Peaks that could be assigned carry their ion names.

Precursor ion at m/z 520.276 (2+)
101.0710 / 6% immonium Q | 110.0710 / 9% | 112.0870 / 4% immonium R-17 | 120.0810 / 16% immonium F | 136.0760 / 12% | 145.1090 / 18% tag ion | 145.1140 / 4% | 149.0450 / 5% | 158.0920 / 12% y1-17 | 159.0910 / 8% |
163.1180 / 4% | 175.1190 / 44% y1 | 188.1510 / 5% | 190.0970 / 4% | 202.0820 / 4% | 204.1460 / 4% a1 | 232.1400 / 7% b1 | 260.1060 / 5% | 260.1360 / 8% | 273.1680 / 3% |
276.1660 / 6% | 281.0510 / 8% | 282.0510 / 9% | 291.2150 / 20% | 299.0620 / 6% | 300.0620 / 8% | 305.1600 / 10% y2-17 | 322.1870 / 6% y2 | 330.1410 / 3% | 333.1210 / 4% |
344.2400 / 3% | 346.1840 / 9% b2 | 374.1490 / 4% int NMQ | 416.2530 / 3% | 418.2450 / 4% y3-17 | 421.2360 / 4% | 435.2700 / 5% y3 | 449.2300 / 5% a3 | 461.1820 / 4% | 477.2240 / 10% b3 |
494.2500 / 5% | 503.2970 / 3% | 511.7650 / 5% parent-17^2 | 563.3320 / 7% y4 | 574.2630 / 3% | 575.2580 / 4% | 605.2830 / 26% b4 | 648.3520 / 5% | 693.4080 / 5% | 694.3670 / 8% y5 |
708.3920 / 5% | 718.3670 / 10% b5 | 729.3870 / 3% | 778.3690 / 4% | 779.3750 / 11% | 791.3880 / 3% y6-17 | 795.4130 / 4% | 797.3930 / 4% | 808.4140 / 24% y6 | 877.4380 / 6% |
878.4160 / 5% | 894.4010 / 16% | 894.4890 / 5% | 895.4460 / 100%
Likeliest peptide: [iTRAQ4plex]-SNMQLFR
Probability: 99%
Also possible: none
Mods: an iTRAQ 4-plex tag on the N-terminus
Monoisotopic mass: 1038.5402 Da
Backbone bonds with an ion: 6 of 6
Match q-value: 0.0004
From protein: NADH dehydrogenase [ubiquinone] 1 alpha subcomplex subunit 8 (Ndufa8, Q9DCJ5)
Residues: 92-98
Organism: Mus musculus
Precursor neutral mass: 1038.537 Da
Stretches of unproven order: none

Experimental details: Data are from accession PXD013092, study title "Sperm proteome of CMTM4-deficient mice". Species sampled: Mus musculus. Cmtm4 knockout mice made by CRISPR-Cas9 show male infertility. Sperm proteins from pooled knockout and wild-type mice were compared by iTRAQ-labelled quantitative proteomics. Experimental condition: material: sperm; itraq mix: Cmtm4 knockout and wild type. Proteolysis was carried out with trypsin. Measurements were performed with Q Exactive as the instrument.